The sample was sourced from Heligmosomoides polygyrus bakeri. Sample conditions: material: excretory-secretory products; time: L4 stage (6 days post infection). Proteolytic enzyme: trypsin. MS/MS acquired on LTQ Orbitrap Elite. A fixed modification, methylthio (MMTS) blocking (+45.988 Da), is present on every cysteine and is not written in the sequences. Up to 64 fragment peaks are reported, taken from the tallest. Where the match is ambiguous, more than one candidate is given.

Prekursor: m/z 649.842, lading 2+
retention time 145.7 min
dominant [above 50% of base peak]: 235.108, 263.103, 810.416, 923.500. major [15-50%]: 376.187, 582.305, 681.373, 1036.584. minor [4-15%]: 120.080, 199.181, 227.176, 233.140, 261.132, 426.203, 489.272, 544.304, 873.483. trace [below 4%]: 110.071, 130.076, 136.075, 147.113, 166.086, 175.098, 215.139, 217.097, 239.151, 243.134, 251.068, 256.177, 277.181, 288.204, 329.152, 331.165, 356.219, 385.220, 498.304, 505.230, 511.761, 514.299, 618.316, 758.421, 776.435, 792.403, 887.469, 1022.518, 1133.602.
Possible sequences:
  DFLLEVRPYF (99%)
Mods: none | Molecular formula: C64H91N13O16 | Monoisotopic mass: 1297.6707 Da | Explained intensity: 91% | Backbone bonds with an ion: 8 of 9 | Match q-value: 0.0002 | Protein's organism: Heligmosomoides polygyrus | Peptide ends: one end was not made by the enzyme
Peak labels:
166.09 → y1
329.15 → y2
426.20 → y3
582.31 → y4
681.37 → y5
810.42 → y6
923.50 → y7
1036.58 → y8
263.10 → b2
376.19 → b3
489.27 → b4
618.32 → b5
873.48 → b7
1133.60 → b9
792.40 → y6-H2O
235.11 → a2
199.18 → internal LL-CO
215.14 → internal LE-CO
227.18 → internal LL
243.13 → internal LE
256.18 → internal VR
356.22 → internal LLE
385.22 → internal EVR
498.30 → internal LEVR
120.08 → Imm-F
136.08 → Imm-Y